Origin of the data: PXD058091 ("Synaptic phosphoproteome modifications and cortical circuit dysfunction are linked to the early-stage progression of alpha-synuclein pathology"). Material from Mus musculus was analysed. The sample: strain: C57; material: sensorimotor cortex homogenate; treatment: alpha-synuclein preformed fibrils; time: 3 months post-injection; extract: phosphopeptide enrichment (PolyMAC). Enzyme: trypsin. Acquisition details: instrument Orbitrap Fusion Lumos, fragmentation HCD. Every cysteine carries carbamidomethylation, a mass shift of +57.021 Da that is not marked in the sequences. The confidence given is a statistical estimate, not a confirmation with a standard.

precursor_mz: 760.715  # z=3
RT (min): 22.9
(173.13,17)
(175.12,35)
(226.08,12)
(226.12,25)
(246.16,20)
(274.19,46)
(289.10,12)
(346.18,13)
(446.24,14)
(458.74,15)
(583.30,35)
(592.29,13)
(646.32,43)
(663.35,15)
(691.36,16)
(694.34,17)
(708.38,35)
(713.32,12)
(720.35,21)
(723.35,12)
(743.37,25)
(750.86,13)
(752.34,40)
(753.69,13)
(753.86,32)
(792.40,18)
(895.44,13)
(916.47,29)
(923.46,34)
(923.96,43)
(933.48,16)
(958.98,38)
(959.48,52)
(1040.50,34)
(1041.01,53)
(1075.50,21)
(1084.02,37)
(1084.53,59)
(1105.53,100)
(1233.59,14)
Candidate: LSYAGGRPPSYAGSPVHHAAER
Estimated confidence: strong
Mods: none | Molecular formula: C100H150N32O30 | Matched intensity: 48% | Source protein: SRC kinase signaling inhibitor 1 (Srcin1, Q9QWI6) | Protein positions: 398-419 | Taxon: Mus musculus | Measured neutral mass: 2279.123 Da | Residues whose order the peaks leave open: G5-S14, P15-V16, A19-E21
Assigned peaks: 175.12 is y1, 446.24 is y4, 583.30 is y5, 720.35 is y6, 916.47 is y8, 458.74 is y8 2+, 923.46 is y18 2+, 958.98 is y19 2+, 1040.50 is y20 2+, 1084.02 is y21 2+, 346.18 is b3-H2O, 173.13 is a2, 923.96 is y18 2+ 13C, 959.48 is y19 2+ 13C, 1041.01 is y20 2+ 13C, 1084.53 is y21 2+ 13C
Probable second peptide in the scan: QCQPTDTVCASVR/2 at m/z 761.34, with 274.19 is y2, 289.10 is b2, 592.29 is y5, 691.36 is y6, 792.40 is y7, 1105.53 is y10, 1233.59 is y11